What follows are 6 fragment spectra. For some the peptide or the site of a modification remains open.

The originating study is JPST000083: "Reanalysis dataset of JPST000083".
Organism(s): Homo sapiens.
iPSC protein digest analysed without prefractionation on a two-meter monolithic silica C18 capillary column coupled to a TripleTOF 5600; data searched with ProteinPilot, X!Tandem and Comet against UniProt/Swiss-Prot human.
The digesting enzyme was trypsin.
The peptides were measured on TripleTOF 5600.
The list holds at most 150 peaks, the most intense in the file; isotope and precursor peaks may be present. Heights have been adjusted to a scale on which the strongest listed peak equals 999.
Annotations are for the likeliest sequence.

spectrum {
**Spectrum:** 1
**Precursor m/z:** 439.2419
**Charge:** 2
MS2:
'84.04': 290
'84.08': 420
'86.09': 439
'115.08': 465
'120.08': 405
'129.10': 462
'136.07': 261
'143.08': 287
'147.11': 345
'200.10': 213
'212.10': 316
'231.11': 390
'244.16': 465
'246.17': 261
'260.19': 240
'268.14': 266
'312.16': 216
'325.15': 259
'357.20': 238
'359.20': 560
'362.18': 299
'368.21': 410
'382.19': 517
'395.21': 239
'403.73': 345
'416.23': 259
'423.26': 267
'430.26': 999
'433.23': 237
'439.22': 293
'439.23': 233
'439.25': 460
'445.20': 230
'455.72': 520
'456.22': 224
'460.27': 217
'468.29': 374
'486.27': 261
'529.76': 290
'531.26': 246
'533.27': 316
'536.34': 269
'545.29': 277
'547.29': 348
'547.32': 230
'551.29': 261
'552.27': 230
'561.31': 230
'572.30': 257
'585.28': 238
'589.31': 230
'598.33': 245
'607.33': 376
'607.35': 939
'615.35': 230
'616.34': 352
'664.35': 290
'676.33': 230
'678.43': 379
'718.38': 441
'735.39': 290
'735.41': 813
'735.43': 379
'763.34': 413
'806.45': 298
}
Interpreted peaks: 607.35 (y5), 735.41 (y6), 359.20 (y6-H2O(2+)), 115.08 (a2), 718.38 (y6-NH3), 84.08 (immonium K-NH3), 368.21 (y6(2+)), 120.08 (immonium F), 403.73 (y7(2+)), 147.11 (y1), 806.45 (y7), 84.04 (immonium Q-NH3), 143.08 (b2), 395.21 (y7-NH3(2+)), 460.27 (y4)
Possible peptides: {"AAQFDVVK": "65%", "something unlisted": "35%"}

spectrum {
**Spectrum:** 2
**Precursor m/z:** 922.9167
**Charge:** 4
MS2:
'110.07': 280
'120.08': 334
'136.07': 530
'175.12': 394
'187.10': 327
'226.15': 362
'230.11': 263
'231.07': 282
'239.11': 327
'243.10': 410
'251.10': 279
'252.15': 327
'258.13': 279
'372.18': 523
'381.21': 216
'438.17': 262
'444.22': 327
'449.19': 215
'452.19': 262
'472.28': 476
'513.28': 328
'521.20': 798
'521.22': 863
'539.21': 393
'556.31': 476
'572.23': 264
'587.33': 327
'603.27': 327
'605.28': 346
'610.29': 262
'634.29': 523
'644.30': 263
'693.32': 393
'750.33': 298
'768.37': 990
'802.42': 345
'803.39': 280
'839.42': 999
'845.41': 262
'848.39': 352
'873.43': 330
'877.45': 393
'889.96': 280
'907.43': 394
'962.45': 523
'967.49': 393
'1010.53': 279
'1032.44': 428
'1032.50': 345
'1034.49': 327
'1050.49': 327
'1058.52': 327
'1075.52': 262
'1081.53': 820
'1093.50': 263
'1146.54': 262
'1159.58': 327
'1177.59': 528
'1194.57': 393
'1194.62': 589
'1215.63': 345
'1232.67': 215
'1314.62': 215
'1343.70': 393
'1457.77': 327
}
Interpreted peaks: nothing assigned
Possible peptides: none found

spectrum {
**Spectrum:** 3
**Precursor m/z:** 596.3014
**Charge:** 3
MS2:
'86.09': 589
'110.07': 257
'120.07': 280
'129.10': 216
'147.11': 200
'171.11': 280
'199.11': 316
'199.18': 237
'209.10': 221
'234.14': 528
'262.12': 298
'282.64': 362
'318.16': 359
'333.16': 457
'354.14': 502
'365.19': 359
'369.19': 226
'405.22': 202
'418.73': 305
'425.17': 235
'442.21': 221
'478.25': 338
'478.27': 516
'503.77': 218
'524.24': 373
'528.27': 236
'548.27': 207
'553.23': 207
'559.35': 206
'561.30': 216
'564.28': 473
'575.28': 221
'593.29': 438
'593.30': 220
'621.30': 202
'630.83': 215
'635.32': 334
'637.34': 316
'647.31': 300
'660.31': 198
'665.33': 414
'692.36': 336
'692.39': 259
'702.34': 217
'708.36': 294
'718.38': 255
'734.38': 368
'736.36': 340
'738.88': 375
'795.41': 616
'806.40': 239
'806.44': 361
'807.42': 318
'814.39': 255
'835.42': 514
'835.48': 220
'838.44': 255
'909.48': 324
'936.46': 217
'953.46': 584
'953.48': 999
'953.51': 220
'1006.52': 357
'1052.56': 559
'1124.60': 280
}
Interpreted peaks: nothing assigned
Possible peptides: not identified

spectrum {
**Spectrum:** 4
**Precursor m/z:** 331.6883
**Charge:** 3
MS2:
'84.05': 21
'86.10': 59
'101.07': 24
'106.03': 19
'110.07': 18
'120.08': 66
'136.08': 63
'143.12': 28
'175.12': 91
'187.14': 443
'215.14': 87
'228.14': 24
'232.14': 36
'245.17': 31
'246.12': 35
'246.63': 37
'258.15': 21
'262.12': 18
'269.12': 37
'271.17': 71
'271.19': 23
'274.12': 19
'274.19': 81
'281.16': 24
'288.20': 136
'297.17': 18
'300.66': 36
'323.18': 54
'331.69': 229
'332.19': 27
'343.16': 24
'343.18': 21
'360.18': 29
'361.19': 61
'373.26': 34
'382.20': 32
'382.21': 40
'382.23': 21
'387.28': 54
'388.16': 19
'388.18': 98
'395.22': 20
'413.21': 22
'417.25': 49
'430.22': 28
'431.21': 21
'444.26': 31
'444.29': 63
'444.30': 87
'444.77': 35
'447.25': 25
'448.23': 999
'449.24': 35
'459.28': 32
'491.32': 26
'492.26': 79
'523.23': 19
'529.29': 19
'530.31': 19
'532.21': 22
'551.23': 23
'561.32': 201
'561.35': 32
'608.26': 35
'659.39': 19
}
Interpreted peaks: nothing assigned
Possible peptides: no confident match

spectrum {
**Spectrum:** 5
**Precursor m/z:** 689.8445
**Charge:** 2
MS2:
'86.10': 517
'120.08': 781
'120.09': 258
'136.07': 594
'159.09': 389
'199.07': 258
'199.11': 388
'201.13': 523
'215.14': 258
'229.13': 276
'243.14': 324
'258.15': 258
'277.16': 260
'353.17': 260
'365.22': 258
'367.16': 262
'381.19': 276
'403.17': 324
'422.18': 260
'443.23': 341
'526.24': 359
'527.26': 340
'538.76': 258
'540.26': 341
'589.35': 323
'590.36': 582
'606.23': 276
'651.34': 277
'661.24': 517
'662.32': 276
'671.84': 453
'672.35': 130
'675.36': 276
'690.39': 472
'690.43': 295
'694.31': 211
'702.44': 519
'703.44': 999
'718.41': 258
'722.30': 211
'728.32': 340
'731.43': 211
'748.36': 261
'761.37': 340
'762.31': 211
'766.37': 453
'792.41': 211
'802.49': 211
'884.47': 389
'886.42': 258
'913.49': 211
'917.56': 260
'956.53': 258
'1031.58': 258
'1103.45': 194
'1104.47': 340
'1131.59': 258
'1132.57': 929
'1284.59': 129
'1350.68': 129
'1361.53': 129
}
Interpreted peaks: nothing assigned
Possible peptides: none found

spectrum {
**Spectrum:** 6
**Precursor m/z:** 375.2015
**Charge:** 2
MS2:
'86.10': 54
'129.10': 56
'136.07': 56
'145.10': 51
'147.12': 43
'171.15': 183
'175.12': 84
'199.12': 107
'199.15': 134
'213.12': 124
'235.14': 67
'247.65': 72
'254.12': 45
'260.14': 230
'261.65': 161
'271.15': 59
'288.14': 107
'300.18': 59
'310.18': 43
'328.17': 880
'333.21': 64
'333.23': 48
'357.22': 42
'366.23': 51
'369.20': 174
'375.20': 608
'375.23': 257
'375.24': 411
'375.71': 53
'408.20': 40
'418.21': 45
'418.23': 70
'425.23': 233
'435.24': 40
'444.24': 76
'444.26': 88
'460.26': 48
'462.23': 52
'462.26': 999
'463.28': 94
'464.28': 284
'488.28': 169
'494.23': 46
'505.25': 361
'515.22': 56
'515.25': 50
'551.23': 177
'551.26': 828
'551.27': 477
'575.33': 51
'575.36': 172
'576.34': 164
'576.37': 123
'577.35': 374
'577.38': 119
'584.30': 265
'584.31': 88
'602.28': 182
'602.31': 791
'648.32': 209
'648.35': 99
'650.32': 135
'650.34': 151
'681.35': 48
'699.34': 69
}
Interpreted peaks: 551.26 (y5), 375.20 (parent(2+)), 171.15 (a2), 650.32 (y6), 199.15 (b2), 175.12 (y1), 460.26 (b5), 494.23 (y4)
Possible peptides: {"VVGGFDR": "75%", "something unlisted": "25%"}